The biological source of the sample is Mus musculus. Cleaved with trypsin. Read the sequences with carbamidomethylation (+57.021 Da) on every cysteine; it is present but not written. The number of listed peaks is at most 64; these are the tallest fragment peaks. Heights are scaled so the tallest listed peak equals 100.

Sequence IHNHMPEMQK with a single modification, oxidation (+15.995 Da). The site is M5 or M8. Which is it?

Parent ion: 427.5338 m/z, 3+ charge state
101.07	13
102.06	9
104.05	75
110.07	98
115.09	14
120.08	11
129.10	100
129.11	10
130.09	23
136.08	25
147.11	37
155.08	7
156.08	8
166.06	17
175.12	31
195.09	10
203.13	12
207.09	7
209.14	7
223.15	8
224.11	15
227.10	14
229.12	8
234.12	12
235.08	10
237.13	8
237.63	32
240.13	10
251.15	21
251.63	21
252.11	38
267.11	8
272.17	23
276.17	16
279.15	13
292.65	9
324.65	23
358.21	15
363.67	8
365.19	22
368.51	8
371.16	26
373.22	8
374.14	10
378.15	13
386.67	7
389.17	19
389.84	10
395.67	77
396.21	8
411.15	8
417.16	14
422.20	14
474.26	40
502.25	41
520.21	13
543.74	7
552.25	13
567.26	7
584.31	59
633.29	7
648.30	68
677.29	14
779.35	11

M8 accounts for y5++ at 324.65, y3 at 422.20 and y5 at 648.30, which M5 cannot do. The modification is assigned to M8: IHNHMPEM[Oxidation]QK.

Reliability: almost certain, 99%
Marked peaks: 147.11 y1, 422.20 y3, 648.30 y5, 324.65 y5++, 779.35 y6, 389.84 y9+++, 251.15 b2, 365.19 b3, 502.25 b4, 251.63 b4++, 633.29 b5, 129.10 y1-H2O, 130.09 y1-NH3, 358.21 y3-CH4SO, 292.65 y5-CH4SO++, 223.15 a2, 474.26 a4, 374.14 internal-PEM[Oxidation], 389.17 internal-HNH, 520.21 internal-HNHM, 101.07 immonium Q, 102.06 immonium E, 104.05 immonium M, 110.07 immonium H